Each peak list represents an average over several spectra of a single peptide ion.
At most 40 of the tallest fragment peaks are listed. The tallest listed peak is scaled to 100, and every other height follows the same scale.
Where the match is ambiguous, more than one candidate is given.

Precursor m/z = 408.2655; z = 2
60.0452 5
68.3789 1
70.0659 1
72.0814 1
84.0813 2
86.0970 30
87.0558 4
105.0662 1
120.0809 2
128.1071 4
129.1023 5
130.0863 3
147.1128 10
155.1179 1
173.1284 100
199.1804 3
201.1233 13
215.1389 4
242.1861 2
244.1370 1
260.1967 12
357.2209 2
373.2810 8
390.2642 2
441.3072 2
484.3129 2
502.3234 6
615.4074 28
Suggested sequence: SILELLK (0.99)
Modified residues: none; Calculated monoisotopic mass: 814.5164 Da; Protein match: Methionine import ATP-binding protein MetN (metN, P30750); Residues the ladder does not order: S1-I2
Annotated peaks:
173.1284 → a2
86.0970 → imm L/I
615.4074 → y5
201.1233 → b2
260.1967 → y2
147.1128 → y1
373.2810 → y3
502.3234 → y4
129.1023 → y1-18
60.0452 → a1
130.0863 → y1-17
84.0813 → imm K-17
484.3129 → y4-18
242.1861 → y2-18

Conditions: The sample was sourced from Escherichia coli. How were the ions fragmented? By HCD.